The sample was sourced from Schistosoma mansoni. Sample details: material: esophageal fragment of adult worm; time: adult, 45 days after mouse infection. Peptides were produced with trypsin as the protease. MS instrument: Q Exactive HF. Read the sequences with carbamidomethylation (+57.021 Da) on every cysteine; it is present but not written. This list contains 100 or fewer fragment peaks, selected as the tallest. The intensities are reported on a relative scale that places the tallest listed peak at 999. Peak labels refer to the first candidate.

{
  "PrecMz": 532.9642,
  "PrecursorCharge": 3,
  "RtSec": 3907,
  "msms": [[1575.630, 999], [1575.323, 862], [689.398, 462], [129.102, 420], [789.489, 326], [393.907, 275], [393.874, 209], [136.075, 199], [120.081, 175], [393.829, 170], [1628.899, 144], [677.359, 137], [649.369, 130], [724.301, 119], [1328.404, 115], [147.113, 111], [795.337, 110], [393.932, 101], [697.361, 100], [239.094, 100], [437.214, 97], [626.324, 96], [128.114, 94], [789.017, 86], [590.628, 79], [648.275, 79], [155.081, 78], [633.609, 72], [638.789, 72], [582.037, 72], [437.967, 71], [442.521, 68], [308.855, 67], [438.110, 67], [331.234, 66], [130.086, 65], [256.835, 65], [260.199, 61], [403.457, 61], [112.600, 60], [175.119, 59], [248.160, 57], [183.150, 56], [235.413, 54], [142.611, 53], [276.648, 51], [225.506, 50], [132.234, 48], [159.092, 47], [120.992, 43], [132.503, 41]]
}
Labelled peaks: 147.113 is y1, 260.199 is y2, 331.234 is y3, 789.489 is y7, 677.359 is b6, 129.102 is y1-H2O, 130.086 is y1-NH3, 649.369 is a6, 120.081 is immonium F, 136.075 is immonium Y
Top candidate: KYNISAMPTFIAIK (probable)
Modifications: none
Bond coverage: 5 of 13
Protein: Thioredoxin (Q8T9N5)
Residues: 69-82
Protein's organism: Schistosoma mansoni
Neutral mass: 1595.871 Da
Residues whose order the peaks leave open: K1-A6, P8-I11